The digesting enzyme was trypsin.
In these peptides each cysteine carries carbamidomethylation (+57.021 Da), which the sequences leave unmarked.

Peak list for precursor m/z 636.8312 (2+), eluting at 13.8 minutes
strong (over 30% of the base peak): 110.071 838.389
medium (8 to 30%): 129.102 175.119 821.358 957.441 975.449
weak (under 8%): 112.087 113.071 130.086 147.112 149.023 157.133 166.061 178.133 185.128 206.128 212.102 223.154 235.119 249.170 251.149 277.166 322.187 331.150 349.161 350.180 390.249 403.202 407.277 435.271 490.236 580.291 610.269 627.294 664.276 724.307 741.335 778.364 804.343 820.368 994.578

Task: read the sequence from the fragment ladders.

The precursor at m/z 636.8312 with charge 2+ has a neutral mass of 1271.648 Da.

y ions: C-terminus first, starting mass water plus a proton (19.018):
y1 175.119: +156.101 = R
y3 403.202: +228.083 = a gap, perhaps M + P, or N + N
y4 490.236: +87.034 = S
y5 627.294: +137.058 = H
y6 741.335: +114.041 = N
y7 838.389: +97.054 = P
y8 975.449: +137.060 = H
How far from the last y ion to MH+? 297.21 = a gap that this step does not resolve

The b-ion series, read from the N-terminus, with a start of 1.007 (one proton):
b2 185.128: +184.121 = a gap, perhaps A + L/I
b4 435.271: +250.143 = a gap, perhaps H + L/I

Given the precursor mass, the b ion at 185.128 and the y ion at 975.449 break bonds that are 113.09 apart: L/I

Partial sequence: [gap 184.121]LHPNHS[gap 228.083]R. Read L as L or I.

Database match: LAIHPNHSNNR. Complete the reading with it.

184.121 = LA (calculated 184.121)
228.083 = NN (calculated 228.086)
Whole peptide: calculated 1271.648 Da, measured 1271.648.

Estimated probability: 99%
Identified fragments: {"H immonium": 110.071, "R-NH3 immonium": 112.087, "a2": 157.133, "y1": 175.119, "b2": 185.128, "int PN": 212.102, "int IH-CO": 223.154, "int HP": 235.119, "int IH": 251.149, "int AIH": 322.187, "int HPN": 349.161, "y3": 403.202, "a4": 407.277, "b4": 435.271, "y4": 490.236, "y10^2": 580.291, "y5-NH3": 610.269, "y5": 627.294, "int PNHSNN": 664.276, "y6-NH3": 724.307, "y6": 741.335, "y7-NH3": 821.358, "y7": 838.389, "y8-H2O": 957.441, "y8": 975.449}